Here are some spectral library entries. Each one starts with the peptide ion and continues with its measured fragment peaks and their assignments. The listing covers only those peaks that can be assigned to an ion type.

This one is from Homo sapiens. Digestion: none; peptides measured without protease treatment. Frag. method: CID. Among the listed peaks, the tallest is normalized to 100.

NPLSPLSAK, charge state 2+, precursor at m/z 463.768
#1 195.075 <10> b2-NH3
#2 212.103 <25> b2
#3 305.181 <18> y3
#4 308.159 <13> b3-NH3
#5 325.186 <52> b3
#6 358.219 <12> y7^2
#7 395.193 <12> b4-NH3
#8 406.748 <86> y8^2
#9 412.221 <10> b4
#10 454.766 <86> parent-H2O^2
#11 455.259 <100> parent-NH3^2
#12 515.316 <46> y5
#13 602.353 <95> y6
#14 715.424 <29> y7
Certainty: very strong, 99%

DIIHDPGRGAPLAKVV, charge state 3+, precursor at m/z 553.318
#1 201.120 <10> a2
#2 253.093 <6> internal HD
#3 439.587 <11> y13^3
#4 477.282 <26> y14^3
#5 532.832 <100> y11^2
#6 547.644 <9> parent-NH3^3
#7 590.348 <8> y12^2
#8 594.288 <86> b5
#9 621.834 <6> b12^2
#10 626.424 <8> y6
#11 657.353 <36> b13^2
#12 658.875 <28> y13^2
#13 715.418 <16> y14^2
#14 721.401 <66> b14^2
Certainty: very strong, 99%

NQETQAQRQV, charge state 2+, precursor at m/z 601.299
#1 226.080 <9> b2-NH3
#2 243.110 <30> b2
#3 372.150 <25> b3
#4 402.247 <61> y3
#5 473.199 <22> b4
#6 478.729 <17> b8^2
#7 530.305 <41> y4
#8 534.243 <38> b9-NH3^2
#9 542.759 <100> b9^2
#10 544.278 <17> y9^2
#11 592.296 <69> parent-H2O^2
#12 592.790 <73> parent-NH3^2
#13 655.266 <16> b6-NH3
#14 672.293 <18> b6
#15 729.398 <19> y6
#16 800.352 <18> b7
#17 830.453 <35> y7
#18 956.447 <38> b8
#19 959.487 <47> y8
Certainty: very strong, 99%